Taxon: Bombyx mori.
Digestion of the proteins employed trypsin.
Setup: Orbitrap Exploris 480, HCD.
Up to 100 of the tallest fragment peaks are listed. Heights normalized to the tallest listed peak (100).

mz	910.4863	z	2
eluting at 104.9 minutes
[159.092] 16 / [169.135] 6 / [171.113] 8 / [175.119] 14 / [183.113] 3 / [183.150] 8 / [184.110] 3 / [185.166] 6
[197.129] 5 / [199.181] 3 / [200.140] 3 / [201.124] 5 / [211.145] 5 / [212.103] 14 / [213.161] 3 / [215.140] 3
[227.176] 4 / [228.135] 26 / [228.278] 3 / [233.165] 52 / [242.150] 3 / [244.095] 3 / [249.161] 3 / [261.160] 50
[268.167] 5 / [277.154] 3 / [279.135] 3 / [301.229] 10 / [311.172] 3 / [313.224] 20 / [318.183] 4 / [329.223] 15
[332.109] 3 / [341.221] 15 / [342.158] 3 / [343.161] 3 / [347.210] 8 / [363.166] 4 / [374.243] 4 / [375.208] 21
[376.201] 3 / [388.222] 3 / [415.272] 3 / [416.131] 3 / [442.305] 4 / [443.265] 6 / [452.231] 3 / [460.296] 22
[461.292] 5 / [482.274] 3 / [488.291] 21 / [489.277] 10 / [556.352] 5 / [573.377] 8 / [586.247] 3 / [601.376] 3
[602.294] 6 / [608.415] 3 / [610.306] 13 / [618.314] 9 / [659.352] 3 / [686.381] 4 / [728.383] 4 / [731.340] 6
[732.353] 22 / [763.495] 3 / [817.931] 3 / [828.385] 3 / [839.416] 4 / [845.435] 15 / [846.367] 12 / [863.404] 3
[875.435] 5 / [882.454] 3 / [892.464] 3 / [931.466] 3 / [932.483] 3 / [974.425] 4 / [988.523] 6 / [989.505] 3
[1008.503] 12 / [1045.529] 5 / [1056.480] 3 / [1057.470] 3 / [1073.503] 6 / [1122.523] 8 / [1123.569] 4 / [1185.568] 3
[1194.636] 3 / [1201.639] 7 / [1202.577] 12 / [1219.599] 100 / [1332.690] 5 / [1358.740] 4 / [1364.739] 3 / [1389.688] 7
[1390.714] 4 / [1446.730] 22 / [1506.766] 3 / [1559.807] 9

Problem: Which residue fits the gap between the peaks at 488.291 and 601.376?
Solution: The interval measures 113.085 and matches leucine or isoleucine (L/I), residue mass 113.084.

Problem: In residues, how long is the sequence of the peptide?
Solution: Its length is 16 residues.

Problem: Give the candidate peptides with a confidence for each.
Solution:
- IFIGGLPNYLNEDQVK [0.99]

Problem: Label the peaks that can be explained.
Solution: 618.314 is y5, 732.353 is y6, 845.435 is y7, 1008.503 is y8, 1122.523 is y9, 1219.599 is y10, 610.306 is y10(2+), 1332.690 is y11, 1389.688 is y12, 1559.807 is y14, 261.160 is b2, 374.243 is b3, 488.291 is b5, 601.376 is b6, 1446.730 is b13, 1202.577 is y10-17, 233.165 is a2, 460.296 is a5, 573.377 is a6, 171.113 is int. IG, 183.150 is int. LP-28, 184.110 is int. PN-28, 200.140 is int. LN-28, 211.145 is int. LP, 212.103 is int. PN, 228.135 is int. LN, 244.095 is int. NE, 249.161 is int. YL-28, 268.167 is int. GLP, 277.154 is int. YL, 318.183 is int. FIG, 341.221 is int. IGGL, 343.161 is int. DQV, 602.294 is int. PNYLN, 731.340 is int. PNYLNE